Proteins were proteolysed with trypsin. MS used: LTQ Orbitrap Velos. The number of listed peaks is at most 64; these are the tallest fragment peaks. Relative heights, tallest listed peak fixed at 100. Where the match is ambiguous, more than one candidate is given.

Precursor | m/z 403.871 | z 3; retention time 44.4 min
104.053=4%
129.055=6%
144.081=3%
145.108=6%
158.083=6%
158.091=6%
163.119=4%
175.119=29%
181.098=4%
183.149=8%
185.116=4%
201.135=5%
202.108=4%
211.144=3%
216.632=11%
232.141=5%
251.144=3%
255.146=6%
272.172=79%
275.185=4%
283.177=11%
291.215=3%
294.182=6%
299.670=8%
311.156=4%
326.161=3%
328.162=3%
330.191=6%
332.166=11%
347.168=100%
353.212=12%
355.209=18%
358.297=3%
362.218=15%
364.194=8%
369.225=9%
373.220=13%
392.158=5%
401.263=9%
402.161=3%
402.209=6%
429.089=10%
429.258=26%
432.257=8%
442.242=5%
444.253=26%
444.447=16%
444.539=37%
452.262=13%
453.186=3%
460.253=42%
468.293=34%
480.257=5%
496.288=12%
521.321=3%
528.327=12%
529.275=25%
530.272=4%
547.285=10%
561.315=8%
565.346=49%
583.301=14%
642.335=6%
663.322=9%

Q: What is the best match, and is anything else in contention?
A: (itraq4)-SDISPLT(ph)PR (confidence 99%)

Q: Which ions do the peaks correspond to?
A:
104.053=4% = ?
129.055=6% = ?
144.081=3% = ?
145.108=6% = intact tag
158.083=6% = ?
158.091=6% = y1-NH3
163.119=4% = ?
175.119=29% = y1
181.098=4% = ?
183.149=8% = internal PL-CO
185.116=4% = ?
201.135=5% = ?
202.108=4% = ?
211.144=3% = internal PL
216.632=11% = ?
232.141=5% = b1
251.144=3% = ?
255.146=6% = y2-NH3
272.172=79% = y2
275.185=4% = ?
283.177=11% = y5-H3PO4++
291.215=3% = ?
294.182=6% = ?
299.670=8% = ?
311.156=4% = ?
326.161=3% = ?
328.162=3% = ?
330.191=6% = ?
332.166=11% = y5++
347.168=100% = b2
353.212=12% = ?
355.209=18% = y3-H3PO4
358.297=3% = ?
362.218=15% = ?
364.194=8% = ?
369.225=9% = ?
373.220=13% = ?
392.158=5% = internal PLT(ph)
401.263=9% = ?
402.161=3% = ?
402.209=6% = ?
429.089=10% = ?
429.258=26% = ?
432.257=8% = a3
442.242=5% = b3-H2O
444.253=26% = ?
444.447=16% = ?
444.539=37% = ?
452.262=13% = ?
453.186=3% = y3
460.253=42% = b3
468.293=34% = y4-H3PO4
480.257=5% = ?
496.288=12% = ?
521.321=3% = ?
528.327=12% = ?
529.275=25% = b4-H2O
530.272=4% = b4-H2O isotope
547.285=10% = b4
561.315=8% = ?
565.346=49% = y5-H3PO4
583.301=14% = ?
642.335=6% = ?
663.322=9% = y5

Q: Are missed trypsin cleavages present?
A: No missed cleavages.

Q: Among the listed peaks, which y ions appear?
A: y1, y2, y3 and y5.

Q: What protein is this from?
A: Microtubule-associated protein 1B (MAP1B, P46821), residues 1782 to 1790.